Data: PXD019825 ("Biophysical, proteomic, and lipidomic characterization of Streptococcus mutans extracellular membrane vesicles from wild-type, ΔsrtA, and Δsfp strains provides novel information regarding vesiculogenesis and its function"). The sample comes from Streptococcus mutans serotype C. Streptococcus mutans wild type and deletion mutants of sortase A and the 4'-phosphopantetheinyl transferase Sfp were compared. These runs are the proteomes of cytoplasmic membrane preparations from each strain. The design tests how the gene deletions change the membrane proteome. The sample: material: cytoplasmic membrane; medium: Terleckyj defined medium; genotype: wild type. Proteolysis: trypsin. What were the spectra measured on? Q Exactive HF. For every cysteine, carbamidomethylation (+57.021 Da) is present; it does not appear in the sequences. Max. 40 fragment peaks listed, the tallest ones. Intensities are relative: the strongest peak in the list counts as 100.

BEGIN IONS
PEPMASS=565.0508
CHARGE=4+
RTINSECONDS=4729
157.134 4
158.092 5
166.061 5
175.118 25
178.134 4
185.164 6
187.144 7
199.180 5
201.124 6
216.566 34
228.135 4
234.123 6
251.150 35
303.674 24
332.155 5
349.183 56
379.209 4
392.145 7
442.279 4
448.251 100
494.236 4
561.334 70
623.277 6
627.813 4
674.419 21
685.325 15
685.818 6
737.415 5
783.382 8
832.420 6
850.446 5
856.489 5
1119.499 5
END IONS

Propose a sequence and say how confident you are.
LHNEEKVQFEDITLLVSSR, very strong

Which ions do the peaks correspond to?
175.118 = y1 +R, 349.183 = y3 +SS, 448.251 = y4 +V, 561.334 = y5 +L, 674.419 = y6 +L, 251.150 = b2 +LH, 494.236 = b4 +NE, 623.277 = b5 +E, 850.446 = b7 +KV, 627.813 = b10++ +QFE, 685.325 = b11++ +D, 158.092 = y1-NH3, 332.155 = y3-NH3, 832.420 = b7-H2O, 783.382 = b13-H2O++, 228.135 = VQ internal, 392.145 = FED internal

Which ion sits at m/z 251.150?
m/z 251.150 is b2: the first 2 residues (LH), charge 1+.

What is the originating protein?
ATP-dependent helicase/nuclease subunit A (addA, Q8DT76), residues 567 to 585.

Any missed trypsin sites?
The count is 1, after K6.